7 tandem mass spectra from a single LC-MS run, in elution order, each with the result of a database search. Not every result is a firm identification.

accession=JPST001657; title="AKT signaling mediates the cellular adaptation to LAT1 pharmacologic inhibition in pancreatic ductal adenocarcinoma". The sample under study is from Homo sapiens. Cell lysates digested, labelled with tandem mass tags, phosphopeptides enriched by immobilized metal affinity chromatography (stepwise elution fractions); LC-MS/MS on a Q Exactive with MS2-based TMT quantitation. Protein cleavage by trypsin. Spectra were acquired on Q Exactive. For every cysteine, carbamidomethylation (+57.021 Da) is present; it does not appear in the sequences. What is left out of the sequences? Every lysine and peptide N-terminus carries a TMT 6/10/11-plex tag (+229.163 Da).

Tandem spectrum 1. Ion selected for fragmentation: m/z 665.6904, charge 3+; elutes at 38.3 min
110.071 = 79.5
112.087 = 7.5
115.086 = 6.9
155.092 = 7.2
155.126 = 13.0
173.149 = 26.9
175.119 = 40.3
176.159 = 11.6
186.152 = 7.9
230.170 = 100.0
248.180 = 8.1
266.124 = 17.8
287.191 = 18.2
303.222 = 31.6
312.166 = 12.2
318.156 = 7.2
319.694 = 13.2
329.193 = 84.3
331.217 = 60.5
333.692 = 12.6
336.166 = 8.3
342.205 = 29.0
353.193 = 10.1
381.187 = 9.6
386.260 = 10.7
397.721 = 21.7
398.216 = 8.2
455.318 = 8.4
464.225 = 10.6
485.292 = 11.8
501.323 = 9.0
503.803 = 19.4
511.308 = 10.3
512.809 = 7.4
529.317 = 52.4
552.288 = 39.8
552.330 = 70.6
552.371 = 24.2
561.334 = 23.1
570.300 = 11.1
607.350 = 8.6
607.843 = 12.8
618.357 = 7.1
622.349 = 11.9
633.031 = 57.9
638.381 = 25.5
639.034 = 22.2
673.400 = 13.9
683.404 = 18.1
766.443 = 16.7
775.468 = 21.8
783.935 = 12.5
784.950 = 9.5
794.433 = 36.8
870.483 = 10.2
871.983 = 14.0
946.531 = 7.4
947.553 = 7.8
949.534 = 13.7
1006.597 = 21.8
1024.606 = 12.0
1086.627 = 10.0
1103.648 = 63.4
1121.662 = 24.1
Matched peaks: y1 +R 175.119; y3 +PG 329.193; b1 +T 331.217; b3 +PT 529.317; b4²⁺ +H 333.692; b5 +Q 794.433; b5²⁺ 397.721; b8²⁺ +PPK 673.400; y3-NH3 312.166; y4-H3PO4 398.216; y6-H3PO4 552.288; y8-H3PO4 1006.597; y8-H3PO4²⁺ 503.803; y9-H3PO4 1103.648; y9-H3PO4²⁺ 552.330; y13-H3PO4²⁺ 783.935; b3-H2O 511.308; b11-H3PO4²⁺ 784.950; a1 303.222; a3 501.323; a5 766.443; precursor-H3PO4³⁺ 633.031; internal HQ 266.124; internal PTH-H2O 318.156; internal PTH 336.166; internal PK 455.318; internal PTHQ 464.225; internal PPK 552.371; Imm-H 110.071; Imm-R-NH3 112.087; intact tag 230.170
Rank 1: TPTHQPPKPGS[Phospho]PGR 99%
Theoretical neutral mass: 1994.0505 Da; Error: -0.5 ppm; Share of listed intensity explained: 68%

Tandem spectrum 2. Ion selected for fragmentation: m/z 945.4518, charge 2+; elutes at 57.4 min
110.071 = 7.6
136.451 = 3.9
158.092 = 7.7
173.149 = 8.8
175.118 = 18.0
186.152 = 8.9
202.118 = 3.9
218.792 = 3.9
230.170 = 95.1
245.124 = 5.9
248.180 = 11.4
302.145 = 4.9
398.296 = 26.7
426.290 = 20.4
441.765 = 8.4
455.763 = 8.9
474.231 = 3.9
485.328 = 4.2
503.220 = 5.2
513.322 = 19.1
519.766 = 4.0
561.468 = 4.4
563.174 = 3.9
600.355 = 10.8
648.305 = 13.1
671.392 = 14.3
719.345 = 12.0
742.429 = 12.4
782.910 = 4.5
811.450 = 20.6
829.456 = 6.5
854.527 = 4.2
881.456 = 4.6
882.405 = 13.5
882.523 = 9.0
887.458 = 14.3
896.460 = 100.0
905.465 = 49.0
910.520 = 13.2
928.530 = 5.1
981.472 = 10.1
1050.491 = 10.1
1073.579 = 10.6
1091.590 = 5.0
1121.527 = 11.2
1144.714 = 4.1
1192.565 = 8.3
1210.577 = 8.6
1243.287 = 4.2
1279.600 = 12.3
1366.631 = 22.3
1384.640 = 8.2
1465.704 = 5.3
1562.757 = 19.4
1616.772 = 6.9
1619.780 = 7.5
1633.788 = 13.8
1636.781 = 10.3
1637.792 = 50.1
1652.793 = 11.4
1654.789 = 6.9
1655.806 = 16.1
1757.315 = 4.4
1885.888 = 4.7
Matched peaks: y1 +R 175.118; y8 648.305; y9 +A 719.345; y10 +Y 882.405; y11 +V 981.472; b2 +PV 426.290; b3 +S 513.322; b4 +S 600.355; b5 +A 671.392; b6 +A 742.429; y1-NH3 158.092; y2-NH3 245.124; y3-NH3 302.145; y6-NH3 503.220; y12-H3PO4 1050.491; y13-H3PO4 1121.527; y14-H3PO4 1192.565; y15-H3PO4 1279.600; y16-H3PO4 1366.631; y17-H3PO4 1465.704; b7-H3PO4 811.450; b8-H3PO4 910.520; b9-H3PO4 1073.579; a2 398.296; a3 485.328; precursor-H3PO4²⁺ 896.460; intact tag 230.170
Rank 1: PVSSAAS[Phospho]VYAGAGGSGSR 99%
Theoretical neutral mass: 1888.8883 Da; Error: +0.4 ppm; Share of listed intensity explained: 58%

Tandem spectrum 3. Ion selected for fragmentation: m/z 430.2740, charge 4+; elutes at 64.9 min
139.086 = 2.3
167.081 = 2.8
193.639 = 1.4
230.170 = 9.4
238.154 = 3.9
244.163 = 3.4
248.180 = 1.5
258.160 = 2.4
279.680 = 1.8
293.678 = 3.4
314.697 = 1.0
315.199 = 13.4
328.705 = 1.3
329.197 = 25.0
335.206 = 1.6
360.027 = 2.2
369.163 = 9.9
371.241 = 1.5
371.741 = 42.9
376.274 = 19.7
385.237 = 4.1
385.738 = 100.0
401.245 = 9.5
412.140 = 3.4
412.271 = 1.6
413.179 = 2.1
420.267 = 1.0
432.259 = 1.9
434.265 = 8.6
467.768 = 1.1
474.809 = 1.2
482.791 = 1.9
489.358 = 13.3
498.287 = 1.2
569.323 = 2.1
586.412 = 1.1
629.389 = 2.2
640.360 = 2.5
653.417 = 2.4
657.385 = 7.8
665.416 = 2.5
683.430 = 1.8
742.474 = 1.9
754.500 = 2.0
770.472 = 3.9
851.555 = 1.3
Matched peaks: y1 +K 376.274; y2 +L 489.358; y3 +P 586.412; y5 +VS[Dehydrated] 754.500; y6 +P 851.555; y7²⁺ +P 474.809; b1²⁺ +R 193.639; b2²⁺ +E 258.160; b3²⁺ +A 293.678; b4 +A 657.385; b4²⁺ 329.197; b5 +L 770.472; b5²⁺ 385.738; b6²⁺ +P 434.265; b7²⁺ +P 482.791; b2-NH3 498.287; b3-NH3 569.323; b4-NH3 640.360; a4 629.389; a5 742.474; internal S[Dehydrated]P-CO 139.086; internal S[Dehydrated]P 167.081; intact tag 230.170
Rank 1: REAALPPVS[Dehydrated]PLK 90%
Theoretical neutral mass: 1717.0656 Da; Error: +0.7 ppm; Share of listed intensity explained: 65%

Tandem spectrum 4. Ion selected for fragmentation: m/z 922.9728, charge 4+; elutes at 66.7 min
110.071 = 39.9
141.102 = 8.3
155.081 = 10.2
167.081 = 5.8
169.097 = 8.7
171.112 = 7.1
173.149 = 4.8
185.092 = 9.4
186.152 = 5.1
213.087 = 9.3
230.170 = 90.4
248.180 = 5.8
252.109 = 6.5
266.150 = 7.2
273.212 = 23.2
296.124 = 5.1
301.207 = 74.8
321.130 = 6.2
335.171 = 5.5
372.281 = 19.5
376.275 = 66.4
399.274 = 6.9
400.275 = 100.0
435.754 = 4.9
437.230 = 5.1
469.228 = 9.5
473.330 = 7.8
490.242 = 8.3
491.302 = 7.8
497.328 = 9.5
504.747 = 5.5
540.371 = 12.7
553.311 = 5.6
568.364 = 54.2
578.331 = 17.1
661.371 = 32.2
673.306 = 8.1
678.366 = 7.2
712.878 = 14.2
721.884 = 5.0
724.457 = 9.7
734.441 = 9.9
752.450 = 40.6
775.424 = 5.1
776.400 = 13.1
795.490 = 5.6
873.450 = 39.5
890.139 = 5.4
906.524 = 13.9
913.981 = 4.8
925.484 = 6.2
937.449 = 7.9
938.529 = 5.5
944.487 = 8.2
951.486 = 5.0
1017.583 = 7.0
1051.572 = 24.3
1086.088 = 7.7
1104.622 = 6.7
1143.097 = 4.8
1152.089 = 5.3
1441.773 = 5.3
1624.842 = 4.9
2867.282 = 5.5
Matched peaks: y1 +K 376.275; y2 +D 491.302; y3 +S 578.331; y6 +PDM[Oxidation] 937.449; y6²⁺ 469.228; y7²⁺ +A 504.747; y16²⁺ 913.981; b1 +A 301.207; b2 +V 400.275; b3 +P 497.328; b4 +A 568.364; b6 +PS 752.450; b8 +PG 906.524; b10 +PT 1104.622; b12²⁺ +HN 678.366; y4-CH4SO 661.371; y5-CH4SO 776.400; y6-CH4SO 873.450; y6-CH4SO²⁺ 437.230; y7-CH4SO 944.487; b6-H2O 734.441; b13-H3PO4²⁺ 712.878; b20-H3PO4²⁺ 1086.088; a1 273.212; a2 372.281; a4 540.371; a6 724.457; internal PA-CO 141.102; internal PG 155.081; internal PS-H2O 167.081; internal PA 169.097; internal LG 171.112; internal PS 185.092; internal PD 213.087; internal HN 252.109; internal PAP 266.150; internal PGPTH 490.242; internal PELGR 553.311; Imm-H 110.071; intact tag 230.170
Rank 1: AVPAPSPGPTHNS[Phospho]PELGRPPAAGVLAPDM[Oxidation]SDK via the M+1 peak 99%
Theoretical neutral mass: 3686.8533 Da; Share of listed intensity explained: 84%

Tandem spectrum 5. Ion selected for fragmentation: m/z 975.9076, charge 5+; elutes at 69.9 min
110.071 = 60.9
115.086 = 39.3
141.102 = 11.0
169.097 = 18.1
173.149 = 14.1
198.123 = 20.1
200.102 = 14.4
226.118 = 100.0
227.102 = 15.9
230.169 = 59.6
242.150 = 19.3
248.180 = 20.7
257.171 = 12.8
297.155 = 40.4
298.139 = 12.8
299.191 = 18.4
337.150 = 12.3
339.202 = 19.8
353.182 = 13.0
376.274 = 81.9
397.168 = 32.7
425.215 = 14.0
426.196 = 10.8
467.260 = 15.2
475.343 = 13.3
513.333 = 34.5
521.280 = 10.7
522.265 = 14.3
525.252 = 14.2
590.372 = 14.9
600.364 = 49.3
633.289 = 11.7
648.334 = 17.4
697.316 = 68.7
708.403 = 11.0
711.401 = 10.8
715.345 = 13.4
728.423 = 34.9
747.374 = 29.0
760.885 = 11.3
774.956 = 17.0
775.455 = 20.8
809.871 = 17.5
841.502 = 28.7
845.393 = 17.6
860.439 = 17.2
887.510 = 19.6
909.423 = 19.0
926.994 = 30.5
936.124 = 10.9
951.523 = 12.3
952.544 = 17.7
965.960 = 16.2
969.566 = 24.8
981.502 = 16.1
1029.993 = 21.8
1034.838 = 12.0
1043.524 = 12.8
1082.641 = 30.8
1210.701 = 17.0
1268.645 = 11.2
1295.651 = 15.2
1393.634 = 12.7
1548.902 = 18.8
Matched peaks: y1 +K 376.274; y2 +H 513.333; y2²⁺ 257.171; y3 +S 600.364; y4 +Q 728.423; y5 +L 841.502; y6 +Q 969.566; y7 +L 1082.641; y8 +Q 1210.701; y11 +PQL 1548.902; y11²⁺ 774.956; y13²⁺ +PQ 887.510; b1 +S[Phospho] 397.168; b7²⁺ 525.252; b9²⁺ +SE 633.289; b10 +Q 1393.634; b10²⁺ 697.316; b12²⁺ +PQ 809.871; b13²⁺ +A 845.393; b14²⁺ +Q 909.423; b15²⁺ +L 965.960; b16²⁺ +Q 1029.993; y4-NH3 711.401; y6-NH3 952.544; b10-H3PO4 1295.651; b10-H3PO4²⁺ 648.334; b12-H3PO4²⁺ 760.885; b14-H3PO4²⁺ 860.439; internal AP-CO 141.102; internal AP 169.097; internal QP-CO 198.123; internal QA 200.102; internal QP 226.118; internal PE 227.102; internal QL 242.150; internal PQA 297.155; internal PEA 298.139; internal LQP 339.202; internal QPQA 425.215; internal QPEA 426.196; internal QLQP 467.260; internal PAQPQ 522.265; internal PQLQLQ 708.403; Imm-H 110.071; intact tag 230.169; y11²⁺+i 775.455
Rank 1: S[Phospho]PVRGQDSEQPQAQLQPEAQLHAPAQPQPQLQLQLQSHK via the M+1 peak 60%; S[Phospho]PVRGQDSEQPQAQLQPEAQLHAPAQ[Deamidated]PQPQLQLQLQSHK 25%
A deamidated peptide is hard to tell from a heavier isotope of the unmodified one.

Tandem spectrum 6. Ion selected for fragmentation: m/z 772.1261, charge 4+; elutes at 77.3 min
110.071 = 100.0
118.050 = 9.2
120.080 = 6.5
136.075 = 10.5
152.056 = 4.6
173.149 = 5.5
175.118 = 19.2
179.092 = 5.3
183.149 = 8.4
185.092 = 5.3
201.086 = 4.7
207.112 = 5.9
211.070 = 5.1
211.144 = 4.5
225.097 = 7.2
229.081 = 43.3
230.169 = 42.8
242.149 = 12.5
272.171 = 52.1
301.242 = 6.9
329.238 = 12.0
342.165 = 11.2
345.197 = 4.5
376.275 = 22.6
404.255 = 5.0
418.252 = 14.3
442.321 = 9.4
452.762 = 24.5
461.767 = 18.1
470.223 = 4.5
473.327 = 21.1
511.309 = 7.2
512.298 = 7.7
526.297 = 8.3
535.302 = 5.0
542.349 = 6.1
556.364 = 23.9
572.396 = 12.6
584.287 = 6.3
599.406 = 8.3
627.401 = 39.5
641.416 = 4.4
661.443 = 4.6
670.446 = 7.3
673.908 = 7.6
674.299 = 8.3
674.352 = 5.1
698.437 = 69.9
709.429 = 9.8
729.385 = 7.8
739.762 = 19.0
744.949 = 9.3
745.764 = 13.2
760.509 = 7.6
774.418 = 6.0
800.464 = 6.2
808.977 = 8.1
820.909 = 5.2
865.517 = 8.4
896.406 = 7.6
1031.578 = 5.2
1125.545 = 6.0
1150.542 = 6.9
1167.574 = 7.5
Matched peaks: y1 +R 175.118; y2 +P 272.171; b1 +V 329.238; b2 +I 442.321; b3 +N 556.364; b4 +A 627.401; b5 +A 698.437; b6²⁺ +H 418.252; b7²⁺ +S 461.767; b8²⁺ +F 535.302; y4-H3PO4 511.309; y10-H3PO4 1167.574; y10-H3PO4²⁺ 584.287; y15-H3PO4²⁺ 820.909; b7-H2O²⁺ 452.762; b8-H2O²⁺ 526.297; a1 301.242; a4 599.406; a5 670.446; internal LP-CO 183.149; internal LP 211.144; internal HS 225.097; Imm-H 110.071; Imm-F 120.080; Imm-Y 136.075; intact tag 230.169
Rank 1: VINAAHSFYNGTTTLPISDEDRT[Phospho]PR via the M+1 peak 50%; VINAAHSFYN[Deamidated]GTTTLPIS[Phospho]DEDRTPR 40%

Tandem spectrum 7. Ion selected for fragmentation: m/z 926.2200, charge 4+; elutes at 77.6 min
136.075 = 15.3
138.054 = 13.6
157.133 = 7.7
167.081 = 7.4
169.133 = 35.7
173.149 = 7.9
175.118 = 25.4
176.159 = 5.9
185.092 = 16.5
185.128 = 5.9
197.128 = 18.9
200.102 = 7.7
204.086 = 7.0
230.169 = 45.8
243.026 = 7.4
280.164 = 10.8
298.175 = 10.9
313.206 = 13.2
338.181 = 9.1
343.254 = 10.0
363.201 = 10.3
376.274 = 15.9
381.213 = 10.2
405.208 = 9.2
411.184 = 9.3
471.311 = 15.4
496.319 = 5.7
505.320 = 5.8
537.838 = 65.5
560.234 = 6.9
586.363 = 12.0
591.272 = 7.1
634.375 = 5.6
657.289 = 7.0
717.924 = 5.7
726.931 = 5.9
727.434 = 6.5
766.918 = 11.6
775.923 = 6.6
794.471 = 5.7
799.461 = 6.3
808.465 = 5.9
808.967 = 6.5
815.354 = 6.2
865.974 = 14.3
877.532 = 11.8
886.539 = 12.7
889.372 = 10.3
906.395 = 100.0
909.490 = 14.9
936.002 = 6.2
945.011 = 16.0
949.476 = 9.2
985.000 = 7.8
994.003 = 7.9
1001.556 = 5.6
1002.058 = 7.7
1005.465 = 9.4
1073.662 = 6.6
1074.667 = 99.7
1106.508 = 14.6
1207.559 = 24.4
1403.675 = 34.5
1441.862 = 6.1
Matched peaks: y1 +R 175.118; y3 +TE 405.208; y5 +GE 591.272; y8 +PSM 906.395; y9 +V 1005.465; y10 +T 1106.508; y11 +T 1207.559; y13 +PV 1403.675; b1 +L 343.254; b2 +Q 471.311; b3 +Y 634.375; b4²⁺ +K 496.319; b9²⁺ 775.923; y8-NH3 889.372; b5-H3PO4 1074.667; b5-H3PO4²⁺ 537.838; b6-H3PO4²⁺ 586.363; b9-H3PO4²⁺ 726.931; b9-H2O²⁺ 766.918; b10-H3PO4²⁺ 808.465; b12-NH3²⁺ 949.476; b13-NH3²⁺ 985.000; internal AL-CO 157.133; internal PS-H2O 167.081; internal PV-CO 169.133; internal PS 185.092; internal AL 185.128; internal PV 197.128; internal AQ 200.102; internal PVT-H2O 280.164; internal PVT 298.175; Imm-Y 136.075; intact tag 230.169; b9-H3PO4²⁺+i 727.434; b10-H3PO4²⁺+i 808.967
Rank 1: LQYKT[Phospho]PPPSYNSALAQPVTTVPSMGETER via the M+1 peak 99%
Theoretical neutral mass: 3699.8625 Da; Share of listed intensity explained: 72%